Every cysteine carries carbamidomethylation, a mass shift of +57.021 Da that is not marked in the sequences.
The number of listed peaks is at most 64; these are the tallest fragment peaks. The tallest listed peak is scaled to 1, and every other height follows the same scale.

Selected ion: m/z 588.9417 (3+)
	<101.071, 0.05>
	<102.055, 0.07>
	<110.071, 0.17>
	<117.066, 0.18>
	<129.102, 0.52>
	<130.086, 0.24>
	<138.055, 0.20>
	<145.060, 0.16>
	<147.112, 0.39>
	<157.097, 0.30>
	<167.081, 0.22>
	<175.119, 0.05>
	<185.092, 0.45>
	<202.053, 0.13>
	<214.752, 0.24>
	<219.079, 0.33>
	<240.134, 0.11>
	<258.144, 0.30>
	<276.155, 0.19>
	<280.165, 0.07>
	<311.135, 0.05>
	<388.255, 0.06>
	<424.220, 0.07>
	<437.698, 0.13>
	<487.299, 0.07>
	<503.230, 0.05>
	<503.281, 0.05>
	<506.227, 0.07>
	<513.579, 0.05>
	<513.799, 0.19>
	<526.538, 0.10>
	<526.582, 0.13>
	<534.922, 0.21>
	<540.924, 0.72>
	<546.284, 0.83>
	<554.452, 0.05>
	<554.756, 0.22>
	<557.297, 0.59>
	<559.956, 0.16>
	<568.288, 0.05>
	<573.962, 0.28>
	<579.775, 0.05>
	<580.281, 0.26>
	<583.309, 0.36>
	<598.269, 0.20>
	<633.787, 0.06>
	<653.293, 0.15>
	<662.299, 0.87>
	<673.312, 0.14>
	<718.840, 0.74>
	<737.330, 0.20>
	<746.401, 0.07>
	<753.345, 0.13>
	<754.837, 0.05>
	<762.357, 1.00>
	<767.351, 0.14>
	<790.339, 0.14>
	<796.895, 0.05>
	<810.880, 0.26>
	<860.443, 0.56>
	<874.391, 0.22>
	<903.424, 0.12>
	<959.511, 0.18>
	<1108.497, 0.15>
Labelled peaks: 762.357 y15^2+; 662.299 y13^2+; 718.840 y14^2+; 540.924 y16^3+; 129.102 y1-18; 185.092 SP internal; 147.112 y1; 258.144 y2-18; 157.097 SP-28 internal; 810.880 y16^2+; 130.086 y1-17; 554.756 y10^2+; 874.391 y8; 167.081 SP-18 internal; 737.330 y7; 598.269 y11^2+; 276.155 y2; 117.066 a2; 110.071 imm(H); 145.060 b2; 1108.497 y10; 653.293 y13-18^2+; 437.698 y8^2+; 753.345 y15-18^2+; 424.220 b5-18; 506.227 y9^2+; 102.055 imm(E); 633.787 y12^2+; 311.135 b4-18
Call: GSPSLGASPHHSSTGEEK
Reliability: 0.99
Modifications: none | Chemical formula: C72H113N23O29 | Theoretical neutral mass: 1763.8075 Da | Mass error: -2.4 ppm | Matched intensity: 58% | Bonds covered: 12 of 17 | Source protein: Rab11 family-interacting protein 5 (Rab11fip5, Q8R361) | Measured neutral mass: 1763.803 Da

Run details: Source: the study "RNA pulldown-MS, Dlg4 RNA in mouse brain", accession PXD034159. Sample species: Mus musculus. The sample: material: brain lysate; extract: RNA pulldown eluate (biotin elution). Digestion of the proteins employed trypsin. Spectrometer: Q Exactive HF.